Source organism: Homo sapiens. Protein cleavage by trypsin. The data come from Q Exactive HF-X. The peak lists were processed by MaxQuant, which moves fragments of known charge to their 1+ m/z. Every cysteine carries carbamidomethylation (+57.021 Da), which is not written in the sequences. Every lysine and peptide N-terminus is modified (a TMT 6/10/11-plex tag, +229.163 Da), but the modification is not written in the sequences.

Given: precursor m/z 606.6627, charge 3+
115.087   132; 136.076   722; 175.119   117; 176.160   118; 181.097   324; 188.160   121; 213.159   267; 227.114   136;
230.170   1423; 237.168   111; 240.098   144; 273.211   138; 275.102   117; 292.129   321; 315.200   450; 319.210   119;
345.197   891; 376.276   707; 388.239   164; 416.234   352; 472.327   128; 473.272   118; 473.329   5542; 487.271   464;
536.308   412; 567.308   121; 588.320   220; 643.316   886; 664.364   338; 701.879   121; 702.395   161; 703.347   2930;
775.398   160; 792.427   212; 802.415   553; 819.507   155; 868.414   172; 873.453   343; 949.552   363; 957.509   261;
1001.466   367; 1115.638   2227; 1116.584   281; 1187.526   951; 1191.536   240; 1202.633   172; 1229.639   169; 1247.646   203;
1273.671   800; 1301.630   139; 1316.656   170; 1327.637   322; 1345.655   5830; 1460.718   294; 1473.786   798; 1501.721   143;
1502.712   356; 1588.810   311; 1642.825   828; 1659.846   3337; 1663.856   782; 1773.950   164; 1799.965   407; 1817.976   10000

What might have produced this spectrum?
1) DAATDVASRNDPK, probability 0.99

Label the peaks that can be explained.
ion	m/z
y1	376.276
y2	473.329
y2^2	237.168
y4	702.395
y6^2	473.272
y8	1115.638
y11^2	701.879
y12	1473.786
b1	345.197
b2	416.234
b3	487.271
b4	588.320
b5	703.347
b6	802.415
b7	873.453
b9	1116.584
b11	1345.655
b11-H2O	1327.637
a2	388.239
precursor	1817.976
tag ion	230.170

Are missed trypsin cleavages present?
1 altogether: after R9.